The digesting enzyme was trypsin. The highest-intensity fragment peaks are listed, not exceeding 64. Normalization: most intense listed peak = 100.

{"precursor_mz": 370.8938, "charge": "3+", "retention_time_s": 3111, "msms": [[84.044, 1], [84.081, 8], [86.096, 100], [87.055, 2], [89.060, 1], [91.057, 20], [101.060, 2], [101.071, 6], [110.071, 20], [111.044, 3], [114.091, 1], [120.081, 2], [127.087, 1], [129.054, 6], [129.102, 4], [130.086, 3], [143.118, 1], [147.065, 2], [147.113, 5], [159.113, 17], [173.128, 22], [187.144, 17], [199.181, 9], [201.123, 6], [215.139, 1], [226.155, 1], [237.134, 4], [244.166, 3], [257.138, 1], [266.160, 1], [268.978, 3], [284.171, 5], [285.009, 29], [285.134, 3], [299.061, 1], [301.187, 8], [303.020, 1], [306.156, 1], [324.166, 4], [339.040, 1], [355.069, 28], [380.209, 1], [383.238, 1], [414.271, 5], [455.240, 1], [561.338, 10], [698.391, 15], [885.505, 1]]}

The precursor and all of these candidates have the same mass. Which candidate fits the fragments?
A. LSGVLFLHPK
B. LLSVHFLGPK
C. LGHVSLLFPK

B, peptide LLSVHFLGPK. The number of matched b and y ions is 3 for A, 6 for B and 2 for C.

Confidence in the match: 98%
Fragment assignments:
84.081: imm K-NH3
86.096: imm L/I
110.071: imm H
120.081: imm F
129.102: y1-H2O
130.086: y1-NH3
147.113: y1
173.128: internal-LS-CO
199.181: a2
201.123: internal-LS
226.155: y2-H2O
237.134: internal-VH
244.166: y2
257.138: internal-HF-CO
285.134: internal-HF
301.187: y3
306.156: internal-SVH-H2O
324.166: internal-SVH
414.271: y4
455.240: internal-HFLG
561.338: y5
698.391: y6